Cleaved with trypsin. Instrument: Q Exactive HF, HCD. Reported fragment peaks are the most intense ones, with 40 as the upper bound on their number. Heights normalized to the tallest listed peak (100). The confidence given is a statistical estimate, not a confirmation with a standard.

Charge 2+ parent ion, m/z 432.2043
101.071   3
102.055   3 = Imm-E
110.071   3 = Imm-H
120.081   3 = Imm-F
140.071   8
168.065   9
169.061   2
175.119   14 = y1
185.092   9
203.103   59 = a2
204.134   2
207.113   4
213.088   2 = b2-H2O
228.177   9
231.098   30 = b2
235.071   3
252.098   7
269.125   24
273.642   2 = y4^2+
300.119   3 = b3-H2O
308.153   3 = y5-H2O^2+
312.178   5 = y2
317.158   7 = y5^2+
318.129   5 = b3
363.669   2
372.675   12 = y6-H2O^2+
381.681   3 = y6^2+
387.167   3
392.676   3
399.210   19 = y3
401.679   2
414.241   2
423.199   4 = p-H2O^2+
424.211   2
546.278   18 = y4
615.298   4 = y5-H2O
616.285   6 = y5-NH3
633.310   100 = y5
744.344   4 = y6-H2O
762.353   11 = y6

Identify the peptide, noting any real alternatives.
TESFSHR [0.99]

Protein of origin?
Mucin 15, cell surface associated (MUC15, F6SFY3), residues 282 to 288.

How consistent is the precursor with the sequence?
The m/z should be 432.2039 in theory, so the error is +0.8 ppm.

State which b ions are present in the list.
b2 and b3.